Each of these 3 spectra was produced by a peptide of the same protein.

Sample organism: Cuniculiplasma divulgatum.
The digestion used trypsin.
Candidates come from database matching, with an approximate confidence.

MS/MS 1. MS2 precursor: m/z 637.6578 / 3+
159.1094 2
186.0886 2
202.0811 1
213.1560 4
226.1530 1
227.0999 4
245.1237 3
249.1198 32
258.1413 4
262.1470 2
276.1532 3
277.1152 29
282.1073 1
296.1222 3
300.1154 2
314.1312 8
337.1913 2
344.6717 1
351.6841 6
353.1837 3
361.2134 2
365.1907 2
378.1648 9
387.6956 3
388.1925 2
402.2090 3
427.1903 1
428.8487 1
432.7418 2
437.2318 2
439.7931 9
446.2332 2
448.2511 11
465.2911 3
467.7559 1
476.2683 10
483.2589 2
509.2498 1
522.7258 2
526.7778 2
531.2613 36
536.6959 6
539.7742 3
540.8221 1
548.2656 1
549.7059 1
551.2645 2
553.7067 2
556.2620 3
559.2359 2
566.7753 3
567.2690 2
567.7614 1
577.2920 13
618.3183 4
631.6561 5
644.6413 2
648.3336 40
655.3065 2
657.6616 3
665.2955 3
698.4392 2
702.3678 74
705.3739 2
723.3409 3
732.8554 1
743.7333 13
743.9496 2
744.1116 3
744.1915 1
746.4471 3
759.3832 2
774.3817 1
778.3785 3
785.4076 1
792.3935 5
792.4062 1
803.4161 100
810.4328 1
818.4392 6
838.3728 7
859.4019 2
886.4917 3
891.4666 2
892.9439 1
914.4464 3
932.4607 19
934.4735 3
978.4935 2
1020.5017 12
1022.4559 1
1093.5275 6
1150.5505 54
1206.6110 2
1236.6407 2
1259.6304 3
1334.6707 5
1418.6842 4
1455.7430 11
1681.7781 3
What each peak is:
ion	m/z
y2 +SR	262.15
y3 +V	361.21
y4 +S	448.25
y5 +E	577.29
y6 +A	648.33
y8 +GI	818.44
y10 +SD	1020.50
y12 +SV	1206.61
y14 +PD	1418.68
y15++ +H	778.38
b7	705.37
b7++	353.18
b8 +S	792.41
b9 +V	891.47
b9++	446.23
b10 +S	978.49
b11 +D	1093.53
b12 +G	1150.55
b14 +IA	1334.67
y2-NH3	245.12
b5-NH3	476.27
b7-NH3++	344.67
b8-H2O	774.38
b8-H2O++	387.70
b8-NH3++	388.19
b9-H2O++	437.23
b12-H2O++	566.78
b12-NH3++	567.27
b15-H2O++	723.34
prec-H2O+++	631.66
int(GLGH)	365.19
Potential peptides:
#1 KGLGHPDSVSDGIAESVSR: 99%

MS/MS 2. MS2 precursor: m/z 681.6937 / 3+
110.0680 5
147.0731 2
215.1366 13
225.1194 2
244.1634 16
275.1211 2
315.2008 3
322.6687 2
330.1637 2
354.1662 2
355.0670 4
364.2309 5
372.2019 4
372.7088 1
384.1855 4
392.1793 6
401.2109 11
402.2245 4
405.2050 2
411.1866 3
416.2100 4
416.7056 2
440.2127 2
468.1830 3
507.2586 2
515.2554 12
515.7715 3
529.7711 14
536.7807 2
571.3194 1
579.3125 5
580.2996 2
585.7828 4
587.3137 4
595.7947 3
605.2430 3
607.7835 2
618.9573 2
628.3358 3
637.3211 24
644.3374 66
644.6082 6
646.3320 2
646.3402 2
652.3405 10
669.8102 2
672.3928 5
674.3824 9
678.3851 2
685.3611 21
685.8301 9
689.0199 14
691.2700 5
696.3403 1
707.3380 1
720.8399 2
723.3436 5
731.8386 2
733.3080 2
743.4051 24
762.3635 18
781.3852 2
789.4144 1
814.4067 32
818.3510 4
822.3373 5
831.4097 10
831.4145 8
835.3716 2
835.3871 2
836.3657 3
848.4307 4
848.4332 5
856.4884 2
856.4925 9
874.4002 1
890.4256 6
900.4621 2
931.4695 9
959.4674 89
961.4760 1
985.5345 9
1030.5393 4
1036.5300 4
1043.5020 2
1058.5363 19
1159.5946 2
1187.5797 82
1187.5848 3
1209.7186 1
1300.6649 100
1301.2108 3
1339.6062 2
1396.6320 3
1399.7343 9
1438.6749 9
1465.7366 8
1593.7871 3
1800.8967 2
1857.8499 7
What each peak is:
ion	m/z
y2 +PK	244.16
y3 +A	315.20
y6 +GQS	587.31
y7 +G	644.34
y7++	322.67
y8 +V	743.41
y8++	372.20
y9 +L	856.49
y10 +E	985.53
b3 +ILH	364.23
b7	831.41
b7++	416.21
b8 +Q	959.47
b9 +V	1058.54
b9++	529.77
b10 +E	1187.58
b11 +L	1300.66
b12 +V	1399.73
b17++	900.46
y16-H2O++	831.41
b10-NH3++	585.78
a8	931.47
a9	1030.54
int(QSAP)	384.19
int(HNTD)	468.18
Potential peptides:
#1 ILHHNTDQVELVGGQSAPK: 99%

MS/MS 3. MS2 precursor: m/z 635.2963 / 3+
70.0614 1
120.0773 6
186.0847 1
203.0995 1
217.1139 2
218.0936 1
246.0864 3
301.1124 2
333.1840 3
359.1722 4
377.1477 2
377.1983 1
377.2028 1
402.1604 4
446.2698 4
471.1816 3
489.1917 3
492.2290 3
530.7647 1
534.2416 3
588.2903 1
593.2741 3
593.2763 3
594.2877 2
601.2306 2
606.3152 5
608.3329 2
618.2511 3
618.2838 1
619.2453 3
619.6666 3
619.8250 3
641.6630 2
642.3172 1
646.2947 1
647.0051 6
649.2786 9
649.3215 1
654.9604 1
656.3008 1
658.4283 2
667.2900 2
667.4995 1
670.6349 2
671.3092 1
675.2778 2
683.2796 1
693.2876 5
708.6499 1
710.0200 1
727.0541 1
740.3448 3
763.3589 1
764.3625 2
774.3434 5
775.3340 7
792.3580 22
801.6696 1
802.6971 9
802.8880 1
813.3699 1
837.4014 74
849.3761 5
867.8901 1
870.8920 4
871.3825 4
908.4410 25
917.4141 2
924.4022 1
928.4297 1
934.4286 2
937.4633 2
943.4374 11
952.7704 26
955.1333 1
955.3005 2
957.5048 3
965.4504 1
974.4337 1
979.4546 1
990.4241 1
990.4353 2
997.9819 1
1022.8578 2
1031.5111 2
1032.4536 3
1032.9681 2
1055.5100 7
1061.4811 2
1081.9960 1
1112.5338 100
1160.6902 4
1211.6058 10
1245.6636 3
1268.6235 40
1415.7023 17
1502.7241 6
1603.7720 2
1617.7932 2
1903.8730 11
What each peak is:
ion	m/z
y3 +TEK	377.20
y4 +D	492.23
y5 +T	593.28
y6 +F	740.34
y7 +P	837.40
y8 +A	908.44
y9 +F	1055.51
y10 +G	1112.53
y11 +V	1211.61
y12 +G	1268.62
y13 +F	1415.70
y14 +S	1502.72
y15 +T	1603.77
b2 +AN	186.08
b3 +D	301.11
b4 +T	402.16
b5 +S	489.19
b7 +FG	693.29
b8 +V	792.36
b9 +G	849.38
b5-H2O	471.18
b6-H2O	618.25
b6-NH3	619.25
b7-H2O	675.28
b8-H2O	774.34
b8-NH3	775.33
a8	764.36
prec	1903.87
Potential peptides:
#1 ANDTSFGVGFAPFTDTEK: 99%

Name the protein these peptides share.
S-adenosylmethionine synthetase (CPM_0006, A0A1N5RYP3).

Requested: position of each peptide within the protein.
KGLGHPDSVSDGIAESVSR (26-44), ILHHNTDQVELVGGQSAPK (57-75), ANDTSFGVGFAPFTDTEK (153-170).

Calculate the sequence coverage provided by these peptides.
Together they cover 56 out of 400 residues (14%).